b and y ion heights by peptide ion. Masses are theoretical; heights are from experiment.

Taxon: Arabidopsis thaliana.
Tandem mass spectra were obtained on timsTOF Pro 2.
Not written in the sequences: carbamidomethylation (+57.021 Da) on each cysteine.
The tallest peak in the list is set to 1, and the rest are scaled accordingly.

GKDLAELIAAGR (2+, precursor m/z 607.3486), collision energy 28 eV
'301.151' '0.52' (b3)
'374.215' '0.68' (y4)
'414.235' '0.52' (b4)
'485.272' '0.50' (b5)
'487.299' '0.57' (y5)
'600.383' '1.00' (y6)
'727.398' '0.60' (b7)
'729.425' '0.30' (y7)
'800.462' '0.71' (y8)
'840.483' '0.35' (b8)
'911.520' '0.57' (b9)
'913.547' '0.40' (y9)
'1028.573' '0.53' (y10)

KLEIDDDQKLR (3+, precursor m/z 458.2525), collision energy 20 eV
'288.203' '0.63' (y2)
'330.195' '0.49' (y5^2)
'416.298' '0.47' (y3)
'484.313' '0.33' (b4)
'501.764' '0.47' (y8^2)
'544.357' '0.19' (y4)
'566.286' '0.45' (y9^2)
'599.340' '0.64' (b5)
'622.828' '0.97' (y10^2)
'659.383' '1.00' (y5)
'714.367' '0.71' (b6)
'774.410' '0.50' (y6)
'829.394' '0.38' (b7)
'889.437' '0.30' (y7)
'1002.521' '0.12' (y8)
'1131.564' '0.31' (y9)

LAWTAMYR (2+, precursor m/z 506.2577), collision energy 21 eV
'371.208' '0.69' (b3)
'469.223' '0.21' (y3)
'472.255' '0.40' (b4)
'540.260' '1.00' (y4)
'641.308' '0.40' (y5)
'827.387' '0.37' (y6)
'898.424' '0.98' (y7)

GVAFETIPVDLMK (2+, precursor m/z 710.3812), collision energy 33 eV
'375.203' '0.30' (b4)
'504.245' '0.58' (b5)
'506.264' '0.81' (y4)
'605.293' '0.69' (b6)
'702.385' '0.77' (y6)
'718.377' '1.00' (b7)
'815.470' '0.39' (y7)
'916.517' '0.74' (y8)
'1045.560' '0.77' (y9)
'1192.628' '0.11' (y10)
'1263.665' '0.41' (y11)

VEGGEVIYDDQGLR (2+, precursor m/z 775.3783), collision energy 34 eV
'286.140' '0.30' (b3)
'343.161' '0.89' (b4)
'472.204' '1.00' (b5)
'473.283' '0.56' (y4)
'571.272' '0.49' (b6)
'588.310' '0.24' (y5)
'684.356' '0.54' (b7)
'703.337' '0.60' (y6)
'847.420' '0.38' (b8)
'866.400' '0.64' (y7)
'979.484' '0.99' (y8)
'1078.553' '0.15' (y9)
'1264.617' '0.36' (y11)

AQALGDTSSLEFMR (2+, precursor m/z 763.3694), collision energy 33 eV
'271.140' '1.00' (b3)
'384.224' '0.63' (b4)
'453.228' '0.86' (y3)
'556.273' '0.97' (b6)
'582.270' '0.69' (y4)
'657.320' '0.60' (b7)
'695.354' '0.90' (y5)
'782.387' '0.89' (y6)
'869.419' '0.46' (y7)
'970.466' '0.55' (y8)
'1085.493' '0.27' (y9)
'1142.515' '0.74' (y10)
'1255.599' '0.72' (y11)
'1326.636' '0.49' (y12)

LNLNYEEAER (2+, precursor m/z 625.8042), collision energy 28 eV
'455.261' '0.36' (b4)
'633.284' '1.00' (y5)
'747.367' '0.07' (b6)
'796.347' '0.45' (y6)
'910.390' '0.72' (y7)
'1023.474' '0.50' (y8)

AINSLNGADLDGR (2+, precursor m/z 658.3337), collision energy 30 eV
'299.171' '0.73' (b3)
'386.203' '0.32' (b4)
'460.251' '0.40' (y4)
'575.278' '0.48' (y5)
'646.315' '0.68' (y6)
'703.337' '0.28' (y7)
'817.380' '1.00' (y8)
'856.416' '0.23' (b9)
'930.464' '0.26' (y9)
'1017.496' '0.19' (y10)
'1131.539' '0.43' (y11)

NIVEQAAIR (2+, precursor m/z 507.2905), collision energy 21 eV
'228.134' '0.07' (b2)
'288.203' '0.07' (y2)
'327.203' '0.05' (b3)
'359.240' '0.13' (y3)
'430.277' '0.13' (y4)
'456.245' '0.05' (b4)
'558.336' '0.13' (y5)
'584.304' '0.02' (b5)
'655.341' '0.05' (b6)
'687.378' '0.49' (y6)
'726.378' '0.06' (b7)
'786.447' '1.00' (y7)
'839.462' '0.06' (b8)
'899.531' '0.04' (y8)